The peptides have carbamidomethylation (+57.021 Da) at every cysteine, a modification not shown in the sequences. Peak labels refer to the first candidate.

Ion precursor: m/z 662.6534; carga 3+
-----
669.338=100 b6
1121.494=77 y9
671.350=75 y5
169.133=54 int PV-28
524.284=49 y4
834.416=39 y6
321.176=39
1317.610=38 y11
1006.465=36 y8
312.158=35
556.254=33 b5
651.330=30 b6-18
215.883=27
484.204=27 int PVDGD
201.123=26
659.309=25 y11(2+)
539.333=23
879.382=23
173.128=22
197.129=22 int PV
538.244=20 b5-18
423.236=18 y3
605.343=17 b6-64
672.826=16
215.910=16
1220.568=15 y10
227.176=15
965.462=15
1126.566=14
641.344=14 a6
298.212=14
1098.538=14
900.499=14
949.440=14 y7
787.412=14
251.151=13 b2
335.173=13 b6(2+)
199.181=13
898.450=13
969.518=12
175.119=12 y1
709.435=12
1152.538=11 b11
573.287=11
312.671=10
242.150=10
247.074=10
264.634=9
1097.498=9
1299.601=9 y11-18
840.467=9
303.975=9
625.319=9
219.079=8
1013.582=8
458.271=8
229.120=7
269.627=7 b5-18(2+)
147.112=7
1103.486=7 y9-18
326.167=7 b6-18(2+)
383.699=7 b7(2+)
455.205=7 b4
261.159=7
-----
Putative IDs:
1) IHGM[Oxidation]TIPVDGDYFTFTR: 99%
Mods: oxidation on M4
Matched intensity: 61%
Backbone bonds with an ion: 13 of 16
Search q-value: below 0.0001
From protein: Aldehyde dehydrogenase 1 family member A2 (ALDH1A2, G3X6U1)
Position in protein: 157-173
Species: Bos taurus
Neutral mass: 1984.938 Da
Probably mixed in: AVAALLTIPEAEK [z=2] - y1 147.112, b3 242.150, y5 573.287, y8 900.499, y9 1013.582

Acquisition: Taxon: Bos taurus. Experimental condition: material: hypothalamic arcuate nucleus. Enzyme: trypsin. Instrument: Q Exactive HF, HCD.